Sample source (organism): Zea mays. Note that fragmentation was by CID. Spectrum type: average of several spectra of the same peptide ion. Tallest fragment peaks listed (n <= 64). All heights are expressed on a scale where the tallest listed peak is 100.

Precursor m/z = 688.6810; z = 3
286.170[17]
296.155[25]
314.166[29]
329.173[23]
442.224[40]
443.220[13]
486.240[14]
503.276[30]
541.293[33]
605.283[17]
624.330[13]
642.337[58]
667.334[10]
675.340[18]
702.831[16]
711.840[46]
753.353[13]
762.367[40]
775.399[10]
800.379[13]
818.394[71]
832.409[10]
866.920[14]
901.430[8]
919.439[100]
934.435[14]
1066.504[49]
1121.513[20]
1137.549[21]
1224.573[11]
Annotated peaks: 503.276 (y4); 818.394 (y6); 919.439 (y7); 1066.504 (y8); 1137.549 (y9); 1224.573 (y10); 711.840 (y12 2+); 762.367 (y13 2+); 314.166 (b3); 442.224 (b4); 541.293 (b5); 642.337 (b6); 800.379 (y6-H2O); 901.430 (y7-H2O); 702.831 (y12-H2O 2+); 753.353 (y13-H2O 2+); 866.920 (y15-H2O 2+); 296.155 (b3-H2O); 624.330 (b6-H2O); 286.170 (a3); 329.173 (internal-SLQ); 605.283 (internal-PTSAFT)
Top hit: (ac)-ASLQVTPTSAFTEWNELK (99%)
Calculated mass: 2063.0211 Da; Intensity explained: 86%; Bonds covered: 10 of 17; Residues the ladder does not order: A1-L3, P7-T8, E13-W14, N15-K18